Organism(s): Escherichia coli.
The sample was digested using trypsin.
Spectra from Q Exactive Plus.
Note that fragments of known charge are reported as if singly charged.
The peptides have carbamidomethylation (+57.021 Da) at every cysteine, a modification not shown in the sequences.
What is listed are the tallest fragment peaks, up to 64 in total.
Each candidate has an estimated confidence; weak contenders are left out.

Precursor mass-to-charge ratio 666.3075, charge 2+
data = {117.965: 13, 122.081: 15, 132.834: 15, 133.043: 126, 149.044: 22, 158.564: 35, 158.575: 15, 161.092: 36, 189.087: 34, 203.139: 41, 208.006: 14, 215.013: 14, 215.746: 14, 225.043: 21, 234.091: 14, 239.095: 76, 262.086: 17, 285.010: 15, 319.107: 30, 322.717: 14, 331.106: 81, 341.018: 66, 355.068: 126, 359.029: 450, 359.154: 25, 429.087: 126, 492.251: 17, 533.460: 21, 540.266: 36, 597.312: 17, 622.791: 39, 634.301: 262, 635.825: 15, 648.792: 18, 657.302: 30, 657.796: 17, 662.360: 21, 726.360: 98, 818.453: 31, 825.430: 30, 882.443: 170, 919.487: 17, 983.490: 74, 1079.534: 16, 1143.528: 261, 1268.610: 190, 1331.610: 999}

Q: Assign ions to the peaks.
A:
y_4+ 597.312
y_5+ 726.360
y_6+ 825.430
y_7+ 882.443
y_8+ 983.490
y_8++ 492.251
y_9+ 1143.528
y_10++ 622.791
b_2+ 189.087
y_5-CH4SO+ 662.360
y_7-CH4SO+ 818.453
y_9-CH4SO+ 1079.534
b_3-H2O+ 331.106
a_2+ 161.092
precursor-H2O++ 657.302
precursor-NH3++ 657.796
precursor+ 1331.610
internal-CTG 319.107
immonium C(cam) 133.043

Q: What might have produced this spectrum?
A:
#1 STCTGVEM[+15.9949]FRK (confidence 99%)

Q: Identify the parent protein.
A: Elongation factor Tu (tufA, P0A6N3), residues 254 to 264.

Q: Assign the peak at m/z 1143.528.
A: m/z 1143.528 represents y_9+, namely the last 9 residues (CTGVEMFRK), charge 1+.